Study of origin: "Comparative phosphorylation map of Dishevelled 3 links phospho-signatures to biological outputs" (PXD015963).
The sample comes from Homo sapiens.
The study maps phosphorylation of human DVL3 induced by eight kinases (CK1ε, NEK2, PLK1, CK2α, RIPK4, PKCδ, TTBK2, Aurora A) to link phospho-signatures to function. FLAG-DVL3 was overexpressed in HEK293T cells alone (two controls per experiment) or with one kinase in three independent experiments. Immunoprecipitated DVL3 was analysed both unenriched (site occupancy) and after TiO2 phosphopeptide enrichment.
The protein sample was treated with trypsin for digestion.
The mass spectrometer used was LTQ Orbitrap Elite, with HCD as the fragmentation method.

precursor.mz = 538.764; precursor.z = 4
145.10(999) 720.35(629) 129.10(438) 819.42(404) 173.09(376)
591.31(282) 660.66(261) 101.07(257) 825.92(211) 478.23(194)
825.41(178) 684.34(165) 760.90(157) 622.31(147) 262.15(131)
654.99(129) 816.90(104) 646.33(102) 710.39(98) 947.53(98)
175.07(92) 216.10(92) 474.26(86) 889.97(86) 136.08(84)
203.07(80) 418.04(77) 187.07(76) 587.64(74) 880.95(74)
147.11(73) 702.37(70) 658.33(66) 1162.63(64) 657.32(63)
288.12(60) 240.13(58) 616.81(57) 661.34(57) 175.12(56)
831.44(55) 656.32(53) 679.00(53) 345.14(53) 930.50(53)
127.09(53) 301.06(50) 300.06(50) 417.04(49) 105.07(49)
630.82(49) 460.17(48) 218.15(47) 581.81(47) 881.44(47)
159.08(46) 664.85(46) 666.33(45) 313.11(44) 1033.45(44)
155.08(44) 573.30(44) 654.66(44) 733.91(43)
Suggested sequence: TADSQETKESQKVELSESR
Estimated confidence: 0.99
Theoretical neutral mass: 2151.0291 Da
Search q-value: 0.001
Precursor neutral mass: 2151.027 Da
Order not shown by the fragments: S4-Q5, S10-Q11
What each peak is:
145.10(999) [a2] 720.35(629) [y6] 129.10(438) [unassigned] 819.42(404) [y7] 173.09(376) [b2]
591.31(282) [y5] 660.66(261) [y17+++] 101.07(257) [imm Q] 825.92(211) [unassigned] 478.23(194) [y4]
825.41(178) [y14++] 684.34(165) [y18+++] 760.90(157) [y13++] 622.31(147) [y16+++] 262.15(131) [y2]
654.99(129) [unassigned] 816.90(104) [y14-NH3++] 646.33(102) [y11++] 710.39(98) [y12++] 947.53(98) [unassigned]
175.07(92) [int. DS-CO] 216.10(92) [int. SQ] 474.26(86) [y8++] 889.97(86) [unassigned] 136.08(84) [unassigned]
203.07(80) [int. DS] 418.04(77) [unassigned] 187.07(76) [int. AD] 587.64(74) [unassigned] 880.95(74) [unassigned]
147.11(73) [unassigned] 702.37(70) [unassigned] 658.33(66) [unassigned] 1162.63(64) [unassigned] 657.32(63) [unassigned]
288.12(60) [b3] 240.13(58) [unassigned] 616.81(57) [unassigned] 661.34(57) [unassigned] 175.12(56) [y1]
831.44(55) [unassigned] 656.32(53) [unassigned] 679.00(53) [unassigned] 345.14(53) [int. SQE] 930.50(53) [y8-NH3]
127.09(53) [unassigned] 301.06(50) [unassigned] 300.06(50) [unassigned] 417.04(49) [unassigned] 105.07(49) [unassigned]
630.82(49) [unassigned] 460.17(48) [int. DSQE] 218.15(47) [unassigned] 581.81(47) [y10++] 881.44(47) [b16++]
159.08(46) [int. AD-CO] 664.85(46) [unassigned] 666.33(45) [unassigned] 313.11(44) [unassigned] 1033.45(44) [unassigned]
155.08(44) [b2-H2O] 573.30(44) [y5-H2O] 654.66(44) [unassigned] 733.91(43) [unassigned]